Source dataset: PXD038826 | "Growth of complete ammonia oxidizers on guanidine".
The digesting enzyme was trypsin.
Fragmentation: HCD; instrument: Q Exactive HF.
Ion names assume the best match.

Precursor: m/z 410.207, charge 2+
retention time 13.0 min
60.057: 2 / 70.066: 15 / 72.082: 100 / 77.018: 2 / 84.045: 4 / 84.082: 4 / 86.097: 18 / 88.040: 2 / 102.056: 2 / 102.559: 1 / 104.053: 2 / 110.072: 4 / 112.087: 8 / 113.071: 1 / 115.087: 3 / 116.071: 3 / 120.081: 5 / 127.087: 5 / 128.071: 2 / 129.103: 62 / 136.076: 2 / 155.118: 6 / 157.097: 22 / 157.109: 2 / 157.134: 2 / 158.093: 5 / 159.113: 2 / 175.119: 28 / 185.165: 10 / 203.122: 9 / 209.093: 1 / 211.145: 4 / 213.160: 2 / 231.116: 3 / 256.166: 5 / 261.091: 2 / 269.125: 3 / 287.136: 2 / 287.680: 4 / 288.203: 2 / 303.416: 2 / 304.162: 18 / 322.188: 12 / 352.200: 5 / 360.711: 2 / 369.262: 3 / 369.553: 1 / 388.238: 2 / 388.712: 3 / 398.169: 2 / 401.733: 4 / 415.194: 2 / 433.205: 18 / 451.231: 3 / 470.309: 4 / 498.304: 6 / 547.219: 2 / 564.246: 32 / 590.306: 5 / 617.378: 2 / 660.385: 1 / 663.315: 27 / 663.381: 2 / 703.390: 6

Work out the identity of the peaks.
immonium V 72.082; a2 129.103; y4 564.246; y1 175.119; y5 663.315; b2 157.097; y3 433.205; y2 304.162; VM-CO internal 203.122; immonium R-NH3 112.087; b3 256.166; y1-NH3 158.093; immonium E-H2O 84.045; VM internal 231.116; immonium M 104.053; immonium E 102.056; y2-NH3 287.136; y3-H2O 415.194; ME internal 261.091; y4-NH3 547.219; y1-H2O 157.109

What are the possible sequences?
GVVMEER
Probability: 98%

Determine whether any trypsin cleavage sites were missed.
The peptide contains none.

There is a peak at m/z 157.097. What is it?
The signal at m/z 157.097 corresponds to b2, namely the first 2 residues (GV), charge 1+.

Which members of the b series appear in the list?
b2 and b3.